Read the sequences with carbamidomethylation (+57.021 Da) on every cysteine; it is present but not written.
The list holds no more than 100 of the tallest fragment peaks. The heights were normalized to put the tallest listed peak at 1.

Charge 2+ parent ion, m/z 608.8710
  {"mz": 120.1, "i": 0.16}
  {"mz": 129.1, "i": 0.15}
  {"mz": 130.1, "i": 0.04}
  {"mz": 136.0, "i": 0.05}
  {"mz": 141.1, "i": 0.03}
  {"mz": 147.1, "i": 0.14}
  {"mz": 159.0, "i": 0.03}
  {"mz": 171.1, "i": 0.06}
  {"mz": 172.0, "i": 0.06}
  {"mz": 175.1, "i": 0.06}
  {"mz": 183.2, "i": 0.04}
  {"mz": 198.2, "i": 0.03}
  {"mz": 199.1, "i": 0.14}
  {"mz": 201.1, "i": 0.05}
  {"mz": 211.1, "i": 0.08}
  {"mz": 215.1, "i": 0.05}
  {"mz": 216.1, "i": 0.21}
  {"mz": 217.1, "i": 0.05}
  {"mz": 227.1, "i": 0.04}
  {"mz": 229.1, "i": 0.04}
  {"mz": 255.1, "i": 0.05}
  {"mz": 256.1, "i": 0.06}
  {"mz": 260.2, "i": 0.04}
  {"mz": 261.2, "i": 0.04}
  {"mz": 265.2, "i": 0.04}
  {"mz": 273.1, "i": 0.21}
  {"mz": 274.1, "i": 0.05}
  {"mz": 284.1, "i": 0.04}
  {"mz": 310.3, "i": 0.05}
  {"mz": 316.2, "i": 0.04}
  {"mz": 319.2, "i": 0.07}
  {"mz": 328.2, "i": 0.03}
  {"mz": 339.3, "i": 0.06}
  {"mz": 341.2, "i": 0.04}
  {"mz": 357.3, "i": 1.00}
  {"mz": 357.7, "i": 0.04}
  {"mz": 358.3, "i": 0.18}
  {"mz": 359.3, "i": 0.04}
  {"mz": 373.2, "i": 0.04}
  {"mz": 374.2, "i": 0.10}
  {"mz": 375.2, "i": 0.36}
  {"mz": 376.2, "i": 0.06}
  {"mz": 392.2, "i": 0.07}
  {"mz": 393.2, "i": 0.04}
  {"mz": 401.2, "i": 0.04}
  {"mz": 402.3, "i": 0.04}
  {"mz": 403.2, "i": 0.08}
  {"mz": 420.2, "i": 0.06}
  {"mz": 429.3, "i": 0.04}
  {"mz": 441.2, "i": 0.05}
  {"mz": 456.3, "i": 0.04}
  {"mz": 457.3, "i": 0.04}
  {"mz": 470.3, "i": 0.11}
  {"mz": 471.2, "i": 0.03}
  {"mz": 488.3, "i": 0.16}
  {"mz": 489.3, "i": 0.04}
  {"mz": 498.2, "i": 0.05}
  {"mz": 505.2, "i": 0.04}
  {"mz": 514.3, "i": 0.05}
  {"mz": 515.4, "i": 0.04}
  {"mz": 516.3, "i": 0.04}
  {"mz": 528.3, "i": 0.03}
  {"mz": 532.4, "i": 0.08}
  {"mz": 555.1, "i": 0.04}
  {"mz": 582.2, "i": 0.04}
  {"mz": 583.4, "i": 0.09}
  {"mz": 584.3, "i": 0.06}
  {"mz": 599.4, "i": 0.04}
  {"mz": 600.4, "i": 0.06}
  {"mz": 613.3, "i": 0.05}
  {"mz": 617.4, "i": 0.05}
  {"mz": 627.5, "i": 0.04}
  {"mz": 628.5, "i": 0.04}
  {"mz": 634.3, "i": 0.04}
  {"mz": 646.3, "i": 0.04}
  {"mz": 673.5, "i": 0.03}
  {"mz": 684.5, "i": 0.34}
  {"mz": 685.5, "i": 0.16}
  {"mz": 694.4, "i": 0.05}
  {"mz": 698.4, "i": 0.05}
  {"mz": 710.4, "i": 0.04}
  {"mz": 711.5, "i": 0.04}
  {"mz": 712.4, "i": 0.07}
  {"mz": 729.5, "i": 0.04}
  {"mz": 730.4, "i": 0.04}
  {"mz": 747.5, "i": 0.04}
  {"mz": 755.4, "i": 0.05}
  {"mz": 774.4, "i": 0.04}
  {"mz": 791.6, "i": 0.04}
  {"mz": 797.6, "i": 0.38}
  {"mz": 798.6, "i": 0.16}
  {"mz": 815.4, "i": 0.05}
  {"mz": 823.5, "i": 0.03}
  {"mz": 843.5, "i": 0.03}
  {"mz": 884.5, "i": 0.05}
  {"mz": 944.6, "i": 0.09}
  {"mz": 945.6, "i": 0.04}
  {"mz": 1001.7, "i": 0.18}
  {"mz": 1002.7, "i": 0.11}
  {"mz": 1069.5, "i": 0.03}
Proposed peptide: TNGFITLIPLK
Conf.: very strong, 99%
Mods: none
Theoretical neutral mass: 1215.7227 Da
Bond coverage: 9 of 10
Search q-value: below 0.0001
From protein: Radical SAM domain protein (Nmar_0742, A9A4E9)
Taxon: Nitrosopumilus maritimus
Measured neutral mass: 1215.727 Da
Labelled peaks:
| m/z | ion |
|---|---|
| 120.1 | immonium F |
| 129.1 | y1-H2O |
| 147.1 | y1 |
| 198.2 | b2-H2O |
| 199.1 | b2-NH3 |
| 216.1 | b2 |
| 255.1 | b3-H2O |
| 256.1 | b3-NH3 |
| 260.2 | y2 |
| 273.1 | b3 |
| 339.3 | y3-H2O |
| 357.3 | y3 |
| 392.2 | a4 |
| 402.3 | b4-H2O |
| 403.2 | b4-NH3 |
| 420.2 | b4 |
| 470.3 | y4 |
| 471.2 | y4 isotope |
| 516.3 | b5-NH3 |
| 583.4 | y5 |
| 617.4 | b6-NH3 |
| 634.3 | b6 |
| 684.5 | y6 |
| 685.5 | y6 isotope |
| 729.5 | b7-H2O |
| 730.4 | b7-NH3 |
| 747.5 | b7 |
| 797.6 | y7 |
| 798.6 | y7 isotope |
| 843.5 | b8-NH3 |
| 944.6 | y8 |
| 945.6 | y8 isotope |
| 1001.7 | y9 |
| 1002.7 | y9 isotope |

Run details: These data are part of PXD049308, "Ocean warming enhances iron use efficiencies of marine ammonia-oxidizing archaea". Taxonomy: Nitrosopumilus maritimus SCM1. Enzyme: trypsin. The mass spectrometer was Orbitrap Fusion. Fragments were measured at unit resolution, so match them within 0.5 m/z.